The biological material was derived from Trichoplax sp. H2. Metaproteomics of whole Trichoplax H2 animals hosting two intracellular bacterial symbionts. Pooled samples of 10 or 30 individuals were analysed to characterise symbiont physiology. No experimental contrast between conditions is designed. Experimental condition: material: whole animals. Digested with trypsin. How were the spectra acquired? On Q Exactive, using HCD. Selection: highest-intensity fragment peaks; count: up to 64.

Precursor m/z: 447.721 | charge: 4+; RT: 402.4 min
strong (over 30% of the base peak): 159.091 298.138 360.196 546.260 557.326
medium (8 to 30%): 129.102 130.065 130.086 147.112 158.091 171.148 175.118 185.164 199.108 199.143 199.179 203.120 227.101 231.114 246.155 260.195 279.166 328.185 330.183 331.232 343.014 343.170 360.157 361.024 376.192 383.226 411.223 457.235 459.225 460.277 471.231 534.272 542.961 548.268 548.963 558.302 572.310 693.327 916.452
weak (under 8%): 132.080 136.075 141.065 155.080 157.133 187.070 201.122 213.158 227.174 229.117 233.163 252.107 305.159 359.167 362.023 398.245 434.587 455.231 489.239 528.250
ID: HNDKFLWPGFGENAR
Chance of being right: 0.99
Chemical formula: C82H114N24O22
Calculated mass: 1786.8540 Da
Fragment annotation:
ion	m/z
y3	360.196
y5	546.260
W immonium	159.091
y1	175.118
b7 2+	471.231
y2	246.155
y3-NH3	343.170
y6	693.327
y1-NH3	158.091
b9 2+	548.268
int PGFG	359.167
y4	489.239
b2	252.107
y5-H2O	528.250